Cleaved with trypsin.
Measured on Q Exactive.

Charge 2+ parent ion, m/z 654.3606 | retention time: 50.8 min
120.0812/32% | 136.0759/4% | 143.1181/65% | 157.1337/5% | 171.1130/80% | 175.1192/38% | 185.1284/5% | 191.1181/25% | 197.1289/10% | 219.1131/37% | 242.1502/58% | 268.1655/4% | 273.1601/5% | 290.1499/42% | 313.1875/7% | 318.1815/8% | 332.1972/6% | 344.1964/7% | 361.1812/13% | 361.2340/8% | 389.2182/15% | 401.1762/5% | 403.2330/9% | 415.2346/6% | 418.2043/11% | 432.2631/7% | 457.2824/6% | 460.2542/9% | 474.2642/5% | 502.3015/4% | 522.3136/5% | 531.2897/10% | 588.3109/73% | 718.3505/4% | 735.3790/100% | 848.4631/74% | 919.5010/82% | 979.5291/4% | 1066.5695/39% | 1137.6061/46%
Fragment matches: 175.12: y1, 290.15: y2, 418.20: y3, 531.29: y4, 588.31: y5, 735.38: y6, 848.46: y7, 919.50: y8, 1066.57: y9, 1137.61: y10, 171.11: b2, 242.15: b3, 389.22: b4, 460.25: b5, 401.18: y3-NH3, 718.35: y6-NH3, 143.12: a2, 432.26: a5, 157.13: internal AL-CO, 185.13: internal AL, 191.12: internal AF-CO, 219.11: internal AF, 318.18: internal VAF, 332.20: internal FAL, 403.23: internal AFAL, 120.08: Imm-F
Interpretation: AVAFALFGLQDR (99%)
PTMs: none
Monoisotopic mass: 1306.7034 Da
Error: +2.5 ppm
Intensity explained: 91%
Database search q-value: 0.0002
Neutral mass: 1306.707 Da
Order taken from the database: A1-V2